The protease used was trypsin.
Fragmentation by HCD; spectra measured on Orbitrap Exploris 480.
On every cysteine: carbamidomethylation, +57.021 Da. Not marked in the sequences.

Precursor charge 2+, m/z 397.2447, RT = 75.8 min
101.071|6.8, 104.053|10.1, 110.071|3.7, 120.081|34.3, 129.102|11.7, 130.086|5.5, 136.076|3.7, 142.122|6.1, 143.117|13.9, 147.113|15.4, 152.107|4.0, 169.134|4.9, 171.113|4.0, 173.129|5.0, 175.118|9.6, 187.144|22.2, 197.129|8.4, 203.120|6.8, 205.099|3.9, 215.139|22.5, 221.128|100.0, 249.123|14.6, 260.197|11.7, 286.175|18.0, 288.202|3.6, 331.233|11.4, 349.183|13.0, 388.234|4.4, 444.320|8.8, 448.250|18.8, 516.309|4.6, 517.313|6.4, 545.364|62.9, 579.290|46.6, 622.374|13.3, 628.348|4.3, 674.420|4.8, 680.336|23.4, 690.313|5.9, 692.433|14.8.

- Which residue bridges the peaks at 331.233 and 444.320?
  The match is leucine or isoleucine (L/I): gap 113.087, residue mass 113.084.

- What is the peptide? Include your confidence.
  TFTLALK
Reliability: 0.99
Lower-ranked matches: none found

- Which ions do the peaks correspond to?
  221.128 is a2+; 545.364 is y5+; 120.081 is imm F; 215.139 is int(TL); 187.144 is int(TL-CO); 286.175 is int(TLA); 147.113 is y1+; 692.433 is y6+; 249.123 is b2+; 129.102 is y1-H2O+; 260.197 is y2+; 331.233 is y3+; 444.320 is y4+; 197.129 is int(TL-H2O); 130.086 is y1-NH3+; 674.420 is y6-H2O+; 388.234 is p-H2O++

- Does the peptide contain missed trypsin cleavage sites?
  No.

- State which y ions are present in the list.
  y1, y2, y3, y4, y5 and y6.

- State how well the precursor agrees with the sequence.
  +0.4 ppm, based on a calculated m/z of 397.2445.

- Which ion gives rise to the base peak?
  m/z 221.128: a2+, the first 2 residues (TF), charge 1+, minus CO.